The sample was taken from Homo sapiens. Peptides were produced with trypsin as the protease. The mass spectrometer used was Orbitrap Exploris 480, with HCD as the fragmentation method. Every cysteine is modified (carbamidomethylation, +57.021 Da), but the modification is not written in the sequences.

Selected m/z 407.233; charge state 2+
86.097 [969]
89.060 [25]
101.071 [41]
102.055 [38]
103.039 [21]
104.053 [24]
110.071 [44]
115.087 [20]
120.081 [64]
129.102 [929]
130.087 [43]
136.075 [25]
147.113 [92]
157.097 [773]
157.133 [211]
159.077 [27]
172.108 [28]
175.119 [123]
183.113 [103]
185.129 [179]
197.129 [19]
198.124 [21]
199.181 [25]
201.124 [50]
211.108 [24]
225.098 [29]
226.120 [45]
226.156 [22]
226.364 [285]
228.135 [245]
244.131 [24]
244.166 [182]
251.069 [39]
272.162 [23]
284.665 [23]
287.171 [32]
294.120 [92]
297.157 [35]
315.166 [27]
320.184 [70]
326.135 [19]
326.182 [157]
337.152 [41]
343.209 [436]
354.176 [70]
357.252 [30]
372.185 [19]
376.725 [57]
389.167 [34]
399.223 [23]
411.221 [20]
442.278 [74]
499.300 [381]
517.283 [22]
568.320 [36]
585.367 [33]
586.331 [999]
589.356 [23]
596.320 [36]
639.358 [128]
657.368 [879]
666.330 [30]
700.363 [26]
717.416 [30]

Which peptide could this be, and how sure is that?
1. [+43.0058]-LASGVPAR: 90%

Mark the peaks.
y1 = 175.119, y3 = 343.209, y4 = 442.278, y5 = 499.300, y6 = 586.331, y7 = 657.368, b1 = 157.097, b2 = 228.135, b3 = 315.166, b4 = 372.185, y3-NH3 = 326.182, y6-H2O++ = 284.665, y7-H2O++ = 320.184, b3-H2O = 297.157, b4-H2O = 354.176, a1 = 129.102, a3 = 287.171, internal-AS = 159.077, internal-VP = 197.129, internal-SGV-H2O = 226.120, internal-SGV = 244.131, imm. L/I = 86.097

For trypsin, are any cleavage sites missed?
No missed cleavages.

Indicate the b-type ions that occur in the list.
b1, b2, b3 and b4.

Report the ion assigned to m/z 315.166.
The ion observed at m/z 315.166 is b3. It represents the first 3 residues (LAS), charge 1+.

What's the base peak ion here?
m/z 586.331, ion y6, the last 6 residues (SGVPAR), charge 1+.